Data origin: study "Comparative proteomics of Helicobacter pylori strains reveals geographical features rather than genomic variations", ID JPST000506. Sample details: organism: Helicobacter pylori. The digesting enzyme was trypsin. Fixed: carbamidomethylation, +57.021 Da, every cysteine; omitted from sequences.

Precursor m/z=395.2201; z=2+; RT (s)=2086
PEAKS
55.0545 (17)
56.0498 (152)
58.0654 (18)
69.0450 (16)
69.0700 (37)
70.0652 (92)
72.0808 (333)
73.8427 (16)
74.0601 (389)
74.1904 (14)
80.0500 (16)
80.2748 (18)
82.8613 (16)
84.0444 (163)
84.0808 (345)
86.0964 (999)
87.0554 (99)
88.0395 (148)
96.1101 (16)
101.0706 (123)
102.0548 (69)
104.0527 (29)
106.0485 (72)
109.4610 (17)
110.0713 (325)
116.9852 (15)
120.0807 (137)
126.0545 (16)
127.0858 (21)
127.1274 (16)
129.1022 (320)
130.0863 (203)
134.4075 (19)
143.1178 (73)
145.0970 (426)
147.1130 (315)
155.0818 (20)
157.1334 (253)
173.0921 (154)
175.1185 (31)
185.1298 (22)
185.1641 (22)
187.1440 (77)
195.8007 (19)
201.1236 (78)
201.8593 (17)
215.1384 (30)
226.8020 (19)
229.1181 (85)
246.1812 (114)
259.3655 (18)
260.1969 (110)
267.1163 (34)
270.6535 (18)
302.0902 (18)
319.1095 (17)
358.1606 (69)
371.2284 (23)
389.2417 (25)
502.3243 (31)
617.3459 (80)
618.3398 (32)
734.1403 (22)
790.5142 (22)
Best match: TADIELK
How sure: 98%
Modifications: none; Precursor error: -3.0 ppm; Order taken from the database: T1-A2
Assignments: 147.1130 y(1) | 260.1969 y(2) | 389.2417 y(3) | 502.3243 y(4) | 617.3459 y(5) | 173.0921 b(2) | 129.1022 y(1)-H2O | 130.0863 y(1)-NH3 | 371.2284 y(3)-H2O | 155.0818 b(2)-H2O | 74.0601 a(1) | 145.0970 a(2) | 201.1236 int DI-CO | 229.1181 int DI | 358.1606 int DIE | 84.0444 Imm-E-H2O | 84.0808 Imm-K-NH3 | 86.0964 Imm-L/I | 88.0395 Imm-D | 102.0548 Imm-E